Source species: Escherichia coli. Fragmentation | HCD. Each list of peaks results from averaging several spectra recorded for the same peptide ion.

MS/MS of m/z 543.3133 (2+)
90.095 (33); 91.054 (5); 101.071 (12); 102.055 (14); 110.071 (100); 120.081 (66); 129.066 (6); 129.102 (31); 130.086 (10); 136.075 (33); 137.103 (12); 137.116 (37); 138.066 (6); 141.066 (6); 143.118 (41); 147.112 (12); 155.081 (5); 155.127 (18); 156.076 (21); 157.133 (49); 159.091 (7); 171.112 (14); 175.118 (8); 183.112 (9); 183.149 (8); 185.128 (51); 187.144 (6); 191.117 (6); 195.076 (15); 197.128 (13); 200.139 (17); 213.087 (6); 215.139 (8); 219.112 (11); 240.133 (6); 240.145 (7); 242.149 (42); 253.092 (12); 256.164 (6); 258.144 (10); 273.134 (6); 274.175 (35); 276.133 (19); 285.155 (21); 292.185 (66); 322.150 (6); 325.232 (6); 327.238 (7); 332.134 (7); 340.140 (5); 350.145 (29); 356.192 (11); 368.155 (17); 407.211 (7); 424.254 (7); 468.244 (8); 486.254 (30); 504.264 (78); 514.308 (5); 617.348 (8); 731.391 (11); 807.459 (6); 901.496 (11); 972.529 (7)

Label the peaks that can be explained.
110.071 Imm-H | 504.264 y4 | 292.185 y2 | 185.128 b2 | 157.133 a2 | 242.149 b3 | 143.118 internal GI-CO | 137.116 y1-H2O | 274.175 y2-H2O | 486.254 y4-H2O | 350.145 internal PDH | 285.155 internal GIN | 155.127 y1 | 171.112 internal GI | 253.092 internal DH | 101.071 internal AG-CO | 731.391 y6 | 901.496 y8 | 356.192 internal AGIN | 617.348 y5 | 972.529 y9 | 407.211 y3 | 213.087 internal PD | 129.066 internal AG

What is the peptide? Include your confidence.
IAGINIPDHK[Label:13C(6)15N(2)] 99%

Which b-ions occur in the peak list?
b2 and b3.

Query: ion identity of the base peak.
Assignment for m/z 110.071: Imm-H, i.e. the immonium ion of histidine.